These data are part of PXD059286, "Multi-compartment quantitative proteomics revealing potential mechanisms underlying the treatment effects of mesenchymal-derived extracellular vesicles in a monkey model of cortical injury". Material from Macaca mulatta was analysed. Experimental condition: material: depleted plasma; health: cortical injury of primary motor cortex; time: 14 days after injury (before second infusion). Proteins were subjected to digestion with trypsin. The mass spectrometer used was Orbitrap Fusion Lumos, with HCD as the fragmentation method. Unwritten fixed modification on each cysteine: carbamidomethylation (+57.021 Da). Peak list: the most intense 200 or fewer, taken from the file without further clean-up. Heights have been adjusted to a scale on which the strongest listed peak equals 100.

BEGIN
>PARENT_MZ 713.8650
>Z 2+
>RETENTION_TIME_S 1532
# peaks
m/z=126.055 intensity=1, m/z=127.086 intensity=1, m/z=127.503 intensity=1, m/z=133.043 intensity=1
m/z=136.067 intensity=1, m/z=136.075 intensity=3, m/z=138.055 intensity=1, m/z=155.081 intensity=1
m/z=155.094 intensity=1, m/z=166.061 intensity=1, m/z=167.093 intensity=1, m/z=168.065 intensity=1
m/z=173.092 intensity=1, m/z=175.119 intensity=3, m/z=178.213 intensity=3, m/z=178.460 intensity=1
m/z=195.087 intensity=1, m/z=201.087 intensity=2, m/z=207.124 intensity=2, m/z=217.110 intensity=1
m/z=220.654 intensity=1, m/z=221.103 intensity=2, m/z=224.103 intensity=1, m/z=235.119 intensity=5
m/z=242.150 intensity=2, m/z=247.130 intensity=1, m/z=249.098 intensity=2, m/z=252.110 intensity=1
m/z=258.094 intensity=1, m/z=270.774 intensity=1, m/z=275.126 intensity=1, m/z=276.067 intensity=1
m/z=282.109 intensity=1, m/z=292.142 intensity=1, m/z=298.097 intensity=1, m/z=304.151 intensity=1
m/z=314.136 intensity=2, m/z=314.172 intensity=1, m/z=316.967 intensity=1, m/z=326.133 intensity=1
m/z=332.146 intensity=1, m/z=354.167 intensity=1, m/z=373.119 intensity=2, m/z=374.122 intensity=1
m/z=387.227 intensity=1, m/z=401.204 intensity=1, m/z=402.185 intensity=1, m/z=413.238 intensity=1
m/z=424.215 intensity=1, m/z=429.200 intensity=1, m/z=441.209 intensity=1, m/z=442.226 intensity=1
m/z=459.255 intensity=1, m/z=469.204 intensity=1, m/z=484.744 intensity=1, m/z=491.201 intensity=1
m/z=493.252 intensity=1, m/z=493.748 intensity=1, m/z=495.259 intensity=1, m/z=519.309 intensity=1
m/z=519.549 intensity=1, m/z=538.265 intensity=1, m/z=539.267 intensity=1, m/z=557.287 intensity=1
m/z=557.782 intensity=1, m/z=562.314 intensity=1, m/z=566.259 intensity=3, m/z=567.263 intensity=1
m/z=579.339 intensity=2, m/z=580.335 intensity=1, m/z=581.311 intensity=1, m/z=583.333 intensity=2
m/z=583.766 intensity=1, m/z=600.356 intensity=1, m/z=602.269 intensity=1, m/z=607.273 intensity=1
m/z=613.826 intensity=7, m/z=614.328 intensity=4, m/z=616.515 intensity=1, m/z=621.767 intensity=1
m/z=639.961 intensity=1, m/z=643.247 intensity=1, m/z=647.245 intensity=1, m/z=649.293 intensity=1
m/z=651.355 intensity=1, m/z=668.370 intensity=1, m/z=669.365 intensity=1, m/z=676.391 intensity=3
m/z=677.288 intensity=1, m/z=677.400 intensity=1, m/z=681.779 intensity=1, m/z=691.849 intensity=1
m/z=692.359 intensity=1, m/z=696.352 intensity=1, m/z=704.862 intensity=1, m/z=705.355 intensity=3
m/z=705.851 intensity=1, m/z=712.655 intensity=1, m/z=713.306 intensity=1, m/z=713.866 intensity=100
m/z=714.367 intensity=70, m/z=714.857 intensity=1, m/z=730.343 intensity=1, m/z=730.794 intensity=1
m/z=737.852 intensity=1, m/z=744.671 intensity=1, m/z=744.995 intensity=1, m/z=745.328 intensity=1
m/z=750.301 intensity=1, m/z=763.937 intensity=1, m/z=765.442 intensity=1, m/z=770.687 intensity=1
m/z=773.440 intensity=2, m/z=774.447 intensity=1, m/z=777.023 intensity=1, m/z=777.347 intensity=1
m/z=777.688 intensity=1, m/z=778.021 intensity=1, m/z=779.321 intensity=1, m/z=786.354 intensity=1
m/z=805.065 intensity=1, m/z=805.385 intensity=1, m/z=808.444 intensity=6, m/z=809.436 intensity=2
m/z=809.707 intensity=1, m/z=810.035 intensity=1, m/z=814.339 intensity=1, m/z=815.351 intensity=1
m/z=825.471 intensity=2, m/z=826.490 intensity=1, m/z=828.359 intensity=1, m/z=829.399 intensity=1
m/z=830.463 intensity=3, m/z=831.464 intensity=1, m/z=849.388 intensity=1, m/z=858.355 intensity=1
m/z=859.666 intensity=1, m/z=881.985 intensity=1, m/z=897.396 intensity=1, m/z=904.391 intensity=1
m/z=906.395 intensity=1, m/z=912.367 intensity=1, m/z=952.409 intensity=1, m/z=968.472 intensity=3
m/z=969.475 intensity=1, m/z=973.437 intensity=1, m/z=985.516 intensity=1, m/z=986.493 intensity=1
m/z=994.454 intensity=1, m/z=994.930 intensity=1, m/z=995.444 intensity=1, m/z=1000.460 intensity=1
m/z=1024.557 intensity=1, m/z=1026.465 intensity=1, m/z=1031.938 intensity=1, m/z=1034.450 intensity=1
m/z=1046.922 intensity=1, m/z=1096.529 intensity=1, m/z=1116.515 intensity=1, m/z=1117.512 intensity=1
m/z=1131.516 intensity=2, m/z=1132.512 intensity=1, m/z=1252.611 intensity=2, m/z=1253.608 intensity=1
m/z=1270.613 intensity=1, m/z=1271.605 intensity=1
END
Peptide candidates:
* AELQCPQPATRR (99%)
Monoisotopic mass: 1425.7147 Da; Precursor error: +0.5 ppm; Share of listed intensity explained: 65%; Backbone bonds with an ion: 8 of 11; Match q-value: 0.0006; Precursor neutral mass: 1425.715 Da; Stretches of unproven order: A1-E2, P6-Q7, P8-A9
Assigned peaks:
m/z 175.119: y1
m/z 600.356: y5
m/z 825.471: y7
m/z 413.238: y7(2+)
m/z 985.516: y8
m/z 493.252: y8(2+)
m/z 557.287: y9(2+)
m/z 613.826: y10(2+)
m/z 201.087: b2
m/z 314.172: b3
m/z 442.226: b4
m/z 602.269: b5
m/z 995.444: b9
m/z 1096.529: b10
m/z 1252.611: b11
m/z 583.333: y5-NH3
m/z 808.444: y7-NH3
m/z 968.472: y8-NH3
m/z 484.744: y8-NH3(2+)
m/z 424.215: b4-H2O
m/z 173.092: a2
m/z 704.862: precursor-H2O(2+)
m/z 705.355: precursor-NH3(2+)
m/z 713.866: precursor(2+)
m/z 402.185: int LQC
m/z 495.259: int PQPAT
m/z 651.355: int PQPATR
m/z 133.043: immonium C(cam)
m/z 614.328: y10(2+) iso1
m/z 705.851: precursor-NH3(2+) iso1
m/z 714.367: precursor(2+) iso1
m/z 969.475: y8-NH3 iso1
m/z 1253.608: b11 iso1